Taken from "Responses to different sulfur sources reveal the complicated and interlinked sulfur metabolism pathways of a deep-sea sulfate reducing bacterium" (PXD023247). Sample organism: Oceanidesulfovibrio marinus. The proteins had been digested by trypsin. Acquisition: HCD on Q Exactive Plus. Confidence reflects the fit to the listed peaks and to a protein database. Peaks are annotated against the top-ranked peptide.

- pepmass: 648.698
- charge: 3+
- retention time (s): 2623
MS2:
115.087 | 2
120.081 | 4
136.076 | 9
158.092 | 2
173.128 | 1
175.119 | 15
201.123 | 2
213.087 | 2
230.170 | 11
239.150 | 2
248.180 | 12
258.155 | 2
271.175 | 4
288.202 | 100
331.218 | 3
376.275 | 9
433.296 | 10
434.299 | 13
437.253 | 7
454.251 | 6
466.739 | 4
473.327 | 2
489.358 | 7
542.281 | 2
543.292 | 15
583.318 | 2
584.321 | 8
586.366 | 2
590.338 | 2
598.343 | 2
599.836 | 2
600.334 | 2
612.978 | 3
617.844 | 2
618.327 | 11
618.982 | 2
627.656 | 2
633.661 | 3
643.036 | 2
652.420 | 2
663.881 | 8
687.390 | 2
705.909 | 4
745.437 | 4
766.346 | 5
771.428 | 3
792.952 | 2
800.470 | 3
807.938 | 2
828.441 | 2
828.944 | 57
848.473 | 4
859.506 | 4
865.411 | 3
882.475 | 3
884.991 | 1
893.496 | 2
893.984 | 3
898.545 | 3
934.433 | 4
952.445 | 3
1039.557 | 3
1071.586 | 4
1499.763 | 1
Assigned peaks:
y1-NH3	158.092
y1	175.119
internal PD	213.087
whole tag	230.170
y2-NH3	271.175
y2	288.202
b1	331.218
b6²⁺	437.253
b8²⁺	543.292
a4	590.338
b9²⁺	599.836
b9²⁺ 13C	600.334
b4	618.327
y11²⁺	663.881
b11²⁺	705.909
b12²⁺	771.428
b13²⁺	828.944
y7	859.506
y9	1071.586
Ranked matches: {"(tmt)-TTGEVRPDLVLMDIR": "very strong"}
Molecular formula: C81[13C]4H147N22[15N]O26S; Calculated mass: 1943.0713 Da; Intensity explained: 61%; Backbone bonds with an ion: 9 of 14; Protein match: Sensory/regulatory protein RpfC (DQK91_20235, A0A6P1ZCD9); Protein positions: 49-63; Taxon: Oceanidesulfovibrio marinus; Residues whose order the peaks leave open: T2-E4, V5-R6, P7-D8, V10-L11
Likely co-fragmented peptide: (tmt)-EYEDVSIDDYLK(tmt) [z=3] - y1 376.275, y2 489.358, y3 652.420, b4 766.346, b5 865.411, y5 882.475, b6 952.445